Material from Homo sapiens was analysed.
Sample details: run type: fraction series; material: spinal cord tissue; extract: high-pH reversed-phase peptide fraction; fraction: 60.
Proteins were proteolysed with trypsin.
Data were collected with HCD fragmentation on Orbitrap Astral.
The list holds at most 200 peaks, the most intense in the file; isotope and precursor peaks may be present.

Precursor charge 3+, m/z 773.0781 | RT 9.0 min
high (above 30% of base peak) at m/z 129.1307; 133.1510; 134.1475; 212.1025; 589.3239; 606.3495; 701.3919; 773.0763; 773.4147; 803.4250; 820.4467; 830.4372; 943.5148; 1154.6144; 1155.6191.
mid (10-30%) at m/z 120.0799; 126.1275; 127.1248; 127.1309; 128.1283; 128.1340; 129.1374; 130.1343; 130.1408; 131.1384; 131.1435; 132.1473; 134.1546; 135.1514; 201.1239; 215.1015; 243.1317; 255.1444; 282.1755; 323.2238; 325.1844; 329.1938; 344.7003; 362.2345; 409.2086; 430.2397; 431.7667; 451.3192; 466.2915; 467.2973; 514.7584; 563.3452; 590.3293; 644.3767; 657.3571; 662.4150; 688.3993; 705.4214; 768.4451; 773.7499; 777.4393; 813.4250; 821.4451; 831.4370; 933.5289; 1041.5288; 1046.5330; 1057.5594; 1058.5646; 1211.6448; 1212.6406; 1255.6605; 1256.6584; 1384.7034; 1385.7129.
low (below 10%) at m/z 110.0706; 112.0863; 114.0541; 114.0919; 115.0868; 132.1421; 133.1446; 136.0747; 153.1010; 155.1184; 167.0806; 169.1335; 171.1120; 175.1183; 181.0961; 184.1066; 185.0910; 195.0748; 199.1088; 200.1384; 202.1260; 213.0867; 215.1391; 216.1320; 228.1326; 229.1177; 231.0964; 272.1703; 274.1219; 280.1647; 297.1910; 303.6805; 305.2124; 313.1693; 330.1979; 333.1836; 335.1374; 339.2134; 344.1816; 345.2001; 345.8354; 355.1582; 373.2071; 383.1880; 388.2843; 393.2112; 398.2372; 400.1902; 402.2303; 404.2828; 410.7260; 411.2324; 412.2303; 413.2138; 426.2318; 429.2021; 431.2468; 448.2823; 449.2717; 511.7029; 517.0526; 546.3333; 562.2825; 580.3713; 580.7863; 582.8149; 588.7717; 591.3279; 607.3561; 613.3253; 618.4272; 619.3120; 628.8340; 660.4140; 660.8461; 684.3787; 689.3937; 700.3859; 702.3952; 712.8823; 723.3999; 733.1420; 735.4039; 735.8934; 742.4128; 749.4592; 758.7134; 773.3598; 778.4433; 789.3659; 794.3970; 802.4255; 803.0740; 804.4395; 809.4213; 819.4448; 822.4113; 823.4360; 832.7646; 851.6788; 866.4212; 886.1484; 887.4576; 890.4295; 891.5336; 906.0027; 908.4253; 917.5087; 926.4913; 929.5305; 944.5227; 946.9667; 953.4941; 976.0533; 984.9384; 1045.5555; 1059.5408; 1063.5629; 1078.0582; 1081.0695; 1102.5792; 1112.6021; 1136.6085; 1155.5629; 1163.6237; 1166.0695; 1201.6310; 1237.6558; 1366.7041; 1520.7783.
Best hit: (+304.21)-GSR(+0.98)VDIETPNLEGTLTGPR
Certainty: 0.90
Monoisotopic mass: 2316.2246 Da; Share of listed intensity explained: 68%; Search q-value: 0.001; Source protein: Neuroblast differentiation-associated protein AHNAK (AHNAK, Q09666); Position in protein: 538-556
Peak annotations: b5 (820.4467), y11 (1154.6144), y11 13C (1155.6191), b3-NH3 (589.3239), prec 3+ 13C (773.4147), y7 (701.3919), y8 (830.4372), b5-NH3 (803.4250), b3 (606.3495), prec 3+ (773.0763), y9 (943.5148), reporter (133.1510), internal PN (212.1025), reporter (129.1307), reporter (134.1475), reporter (134.1546), reporter (127.1309), reporter (131.1435), y4 (430.2397), y10 (1057.5594), reporter (129.1374), internal VD (215.1015), reporter (130.1343), y6 (644.3767), reporter (128.1283), internal DI-CO (201.1239), y8 13C (831.4370), reporter (127.1248), reporter (135.1514), reporter (128.1340), b6 (933.5289), reporter (132.1473), b5 13C (821.4451), b4 (705.4214), reporter (131.1384), internal IE (243.1317), b1 (362.2345), y3 (329.1938), b3-NH3 13C (590.3293), b4-NH3 (688.3993), reporter (130.1408), internal PNL (325.1844), y13 13C (1385.7129), b4-NH3 2+ (344.7003), y13 (1384.7034), y2-NH3 (255.1444), y12 (1255.6605), prec 3+ 13C2 (773.7499), y10 13C (1058.5646), reporter (126.1275), y9 13C (944.5227), reporter (132.1421), y4-H2O (412.2303), internal NL (228.1326), y12-H2O (1237.6558), b2 (449.2717), internal DI (229.1177), b3 13C (607.3561), y7 13C (702.3952), y1 (175.1183), y4-NH3 (413.2138), internal ET (231.0964), internal ET-H2O (213.0867), reporter (133.1446), b3 2+ (303.6805), b3-NH3 13C2 (591.3279), y4 13C (431.2468), y11-H2O (1136.6085), internal TPNL (426.2318), R-NH3 immonium (112.0863), internal IET (344.1816), y2 (272.1703), b11-NH3 2+ (735.8934), internal TL (215.1391), internal GTLT (373.2071), y13-H2O (1366.7041), intact tag (305.2124), internal NL-CO (200.1384), internal TP (199.1088), b4-NH3 2+ 13C (345.2001), b5 2+ (410.7260), internal PN-CO (184.1066), internal DI-CO 13C (202.1260), b11-H2O 2+ (735.4039), y9-NH3 (926.4913), y3 13C (330.1979), b8 (1163.6237), b7-NH3 (1045.5555), internal TP-CO (171.1120), internal TP-H2O (181.0961)